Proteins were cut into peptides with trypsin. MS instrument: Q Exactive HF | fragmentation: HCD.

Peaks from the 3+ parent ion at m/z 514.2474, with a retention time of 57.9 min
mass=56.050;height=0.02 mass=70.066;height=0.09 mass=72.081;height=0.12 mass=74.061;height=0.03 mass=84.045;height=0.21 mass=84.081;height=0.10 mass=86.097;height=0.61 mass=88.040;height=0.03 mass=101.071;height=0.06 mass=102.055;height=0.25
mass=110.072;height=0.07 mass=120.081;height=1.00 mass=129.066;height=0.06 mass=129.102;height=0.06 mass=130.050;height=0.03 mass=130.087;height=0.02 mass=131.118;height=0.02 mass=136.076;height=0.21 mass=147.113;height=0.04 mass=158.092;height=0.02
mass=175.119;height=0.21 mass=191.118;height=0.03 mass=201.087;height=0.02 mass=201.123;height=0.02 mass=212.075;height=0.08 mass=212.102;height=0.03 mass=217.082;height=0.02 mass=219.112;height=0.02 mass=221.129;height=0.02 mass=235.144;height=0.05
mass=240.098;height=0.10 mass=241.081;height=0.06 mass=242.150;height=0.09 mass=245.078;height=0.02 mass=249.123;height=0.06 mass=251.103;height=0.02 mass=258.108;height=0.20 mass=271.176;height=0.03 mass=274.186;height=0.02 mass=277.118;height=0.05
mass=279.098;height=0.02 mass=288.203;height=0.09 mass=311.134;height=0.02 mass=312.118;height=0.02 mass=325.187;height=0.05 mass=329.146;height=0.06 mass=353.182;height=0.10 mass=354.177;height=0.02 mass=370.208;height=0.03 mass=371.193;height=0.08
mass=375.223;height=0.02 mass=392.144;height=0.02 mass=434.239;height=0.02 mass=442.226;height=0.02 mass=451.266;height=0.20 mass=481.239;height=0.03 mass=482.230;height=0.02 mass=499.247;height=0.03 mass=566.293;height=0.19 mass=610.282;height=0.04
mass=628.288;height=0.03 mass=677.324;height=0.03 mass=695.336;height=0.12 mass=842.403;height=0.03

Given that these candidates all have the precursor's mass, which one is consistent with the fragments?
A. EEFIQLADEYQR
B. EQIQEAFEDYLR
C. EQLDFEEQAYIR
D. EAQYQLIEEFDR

B, that is, EQIQEAFEDYLR. Matches among the b and y ions: 1 for A, 10 for B, 5 for C and 4 for D.

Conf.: 99%
Fragment assignments: 84.045 -> imm(E-H2O) | 86.097 -> imm(L/I) | 88.040 -> imm(D) | 101.071 -> imm(Q) | 102.055 -> a1 | 120.081 -> imm(F) | 136.076 -> imm(Y) | 158.092 -> y1-NH3 | 175.119 -> y1 | 191.118 -> AF-CO internal | 201.087 -> EA internal | 217.082 -> ED-CO internal | 219.112 -> AF internal | 240.098 -> b2-H2O | 241.081 -> b2-NH3 | 242.150 -> QI internal | 245.078 -> ED internal | 249.123 -> FE-CO internal | 251.103 -> DY-CO internal | 258.108 -> b2 | 271.176 -> y2-NH3 | 277.118 -> FE internal | 279.098 -> DY internal | 288.203 -> y2 | 311.134 -> QEA-H2O internal | 329.146 -> QEA internal | 353.182 -> b3-H2O | 370.208 -> QIQ internal | 371.193 -> b3 | 392.144 -> FED internal | 434.239 -> y3-NH3 | 442.226 -> IQEA internal | 451.266 -> y3 | 481.239 -> b4-H2O | 499.247 -> b4 | 566.293 -> y4 | 610.282 -> b5-H2O | 628.288 -> b5 | 677.324 -> y5-H2O | 695.336 -> y5 | 842.403 -> y6